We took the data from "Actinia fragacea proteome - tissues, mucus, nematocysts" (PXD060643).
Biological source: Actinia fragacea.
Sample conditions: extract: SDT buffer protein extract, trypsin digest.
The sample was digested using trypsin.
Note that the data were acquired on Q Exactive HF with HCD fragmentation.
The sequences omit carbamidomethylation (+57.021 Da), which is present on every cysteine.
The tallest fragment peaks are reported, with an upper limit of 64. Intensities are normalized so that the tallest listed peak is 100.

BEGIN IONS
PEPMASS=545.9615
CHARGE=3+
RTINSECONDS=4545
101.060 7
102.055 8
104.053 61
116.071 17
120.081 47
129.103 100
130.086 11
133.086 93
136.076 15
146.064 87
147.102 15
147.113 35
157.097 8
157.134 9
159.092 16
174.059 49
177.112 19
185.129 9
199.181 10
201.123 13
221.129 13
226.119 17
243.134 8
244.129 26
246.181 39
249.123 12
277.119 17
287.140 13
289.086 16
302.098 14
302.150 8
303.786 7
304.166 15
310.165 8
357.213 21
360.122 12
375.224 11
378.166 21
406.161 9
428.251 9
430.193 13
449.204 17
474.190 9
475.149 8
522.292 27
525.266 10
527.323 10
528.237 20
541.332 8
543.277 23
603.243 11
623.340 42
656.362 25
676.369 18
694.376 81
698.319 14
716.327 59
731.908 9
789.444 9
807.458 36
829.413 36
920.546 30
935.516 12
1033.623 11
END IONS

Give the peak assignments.
* 147.113 = y1
* 246.181 = y2
* 375.224 = y3
* 522.292 = y4
* 623.340 = y5
* 694.376 = y6
* 807.458 = y7
* 920.546 = y8
* 1033.623 = y9
* 731.908 = y13++
* 174.059 = b1
* 289.086 = b2
* 360.122 = b3
* 475.149 = b4
* 603.243 = b5
* 716.327 = b6
* 829.413 = b7
* 129.103 = y1-H2O
* 130.086 = y1-NH3
* 357.213 = y3-H2O
* 676.369 = y6-H2O
* 789.444 = y7-H2O
* 698.319 = b6-H2O
* 146.064 = a1
* 157.134 = int(IA-CO)
* 185.129 = int(IA)
* 221.129 = int(TF-CO)
* 244.129 = int(DK)
* 249.123 = int(TF)
* 277.119 = int(FE)
* 302.098 = int(DAD)
* 378.166 = int(TFE)
* 428.251 = int(ADKI)
* 430.193 = int(DADK)
* 449.204 = int(ATFE)
* 102.055 = Imm-E
* 104.053 = Imm-M
* 120.081 = Imm-F

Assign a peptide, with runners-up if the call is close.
{"[+42.0106]-MDADKILIATFEVK": "99%"}

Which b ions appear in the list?
b1, b2, b3, b4, b5, b6 and b7.

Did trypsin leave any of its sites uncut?
1 (after K5).

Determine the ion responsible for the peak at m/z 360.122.
The signal at m/z 360.122 is annotated b3: the first 3 residues (MDA), charge 1+.